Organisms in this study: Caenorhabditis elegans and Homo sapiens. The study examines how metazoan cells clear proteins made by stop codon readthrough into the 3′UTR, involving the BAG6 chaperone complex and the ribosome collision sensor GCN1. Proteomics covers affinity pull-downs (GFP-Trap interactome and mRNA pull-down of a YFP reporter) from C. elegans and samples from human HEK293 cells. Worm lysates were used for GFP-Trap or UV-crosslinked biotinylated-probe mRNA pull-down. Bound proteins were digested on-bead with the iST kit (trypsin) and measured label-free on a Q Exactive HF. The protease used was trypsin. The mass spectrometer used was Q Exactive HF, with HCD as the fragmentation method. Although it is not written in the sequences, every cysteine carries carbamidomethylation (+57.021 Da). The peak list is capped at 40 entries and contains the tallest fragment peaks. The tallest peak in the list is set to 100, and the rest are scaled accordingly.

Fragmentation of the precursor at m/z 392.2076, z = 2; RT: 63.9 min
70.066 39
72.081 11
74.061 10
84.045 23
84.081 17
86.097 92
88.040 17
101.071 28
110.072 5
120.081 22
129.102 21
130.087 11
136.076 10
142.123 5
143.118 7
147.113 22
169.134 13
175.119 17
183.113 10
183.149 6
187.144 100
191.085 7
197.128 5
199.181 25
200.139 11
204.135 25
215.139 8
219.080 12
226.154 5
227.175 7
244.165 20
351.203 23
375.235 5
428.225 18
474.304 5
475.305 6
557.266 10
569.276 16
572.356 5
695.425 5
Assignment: TISMFGK
Posterior probability: 0.95
Modifications: none
Monoisotopic mass: 782.3997 Da
Intensity explained: 56%
Backbone bonds with an ion: 4 of 6
Protein's organism: Caenorhabditis elegans
Measured neutral mass: 782.401 Da
Fragment assignments:
a1 74.061
imm K-NH3 84.081
imm L/I 86.097
imm F 120.081
y1-H2O 129.102
y1-NH3 130.087
y1 147.113
a2 187.144
int(SM-CO) 191.085
b2-H2O 197.128
y2 204.135
b2 215.139
int(SM) 219.080
y3 351.203
y5 569.276